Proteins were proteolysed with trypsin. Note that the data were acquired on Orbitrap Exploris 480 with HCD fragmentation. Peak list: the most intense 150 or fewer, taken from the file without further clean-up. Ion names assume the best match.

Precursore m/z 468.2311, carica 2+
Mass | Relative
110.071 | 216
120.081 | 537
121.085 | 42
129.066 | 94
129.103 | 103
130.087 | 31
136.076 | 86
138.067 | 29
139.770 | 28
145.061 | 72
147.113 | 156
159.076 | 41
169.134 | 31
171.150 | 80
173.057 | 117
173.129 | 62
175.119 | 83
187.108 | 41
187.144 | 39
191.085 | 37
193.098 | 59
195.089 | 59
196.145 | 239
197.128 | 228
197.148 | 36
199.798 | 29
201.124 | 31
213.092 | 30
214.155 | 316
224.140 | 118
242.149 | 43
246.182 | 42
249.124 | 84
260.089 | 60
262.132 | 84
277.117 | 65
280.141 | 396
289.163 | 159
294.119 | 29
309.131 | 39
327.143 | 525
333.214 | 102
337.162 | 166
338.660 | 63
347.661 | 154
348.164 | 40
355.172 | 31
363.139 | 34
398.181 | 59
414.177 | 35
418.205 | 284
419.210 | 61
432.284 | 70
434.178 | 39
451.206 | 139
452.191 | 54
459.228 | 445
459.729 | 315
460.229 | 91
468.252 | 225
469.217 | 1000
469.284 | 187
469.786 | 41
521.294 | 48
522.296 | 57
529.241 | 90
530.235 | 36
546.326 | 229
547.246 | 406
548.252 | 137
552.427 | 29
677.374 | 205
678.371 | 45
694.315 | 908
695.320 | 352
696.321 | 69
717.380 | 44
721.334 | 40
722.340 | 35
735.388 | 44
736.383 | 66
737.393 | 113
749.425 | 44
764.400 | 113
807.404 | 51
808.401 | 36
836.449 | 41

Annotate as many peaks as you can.
175.119 y1, 289.163 y2, 418.205 y3, 547.246 y4, 694.315 y5, 347.661 y5^2, 807.404 y6, 242.149 b2, 529.241 y4-H2O, 338.660 y5-H2O^2, 224.140 b2-H2O, 214.155 a2, 459.228 precursor-H2O^2, 249.124 internal-FE-CO, 277.117 internal-FE, 120.081 imm F, 121.085 imm F iso1, 348.164 y5^2 iso1, 419.210 y3 iso1, 459.729 precursor-H2O^2 iso1, 460.229 precursor-H2O^2 iso2, 548.252 y4 iso1, 695.320 y5 iso1, 696.321 y5 iso2, 808.401 y6 iso1

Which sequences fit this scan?
QIFEENR (near certain)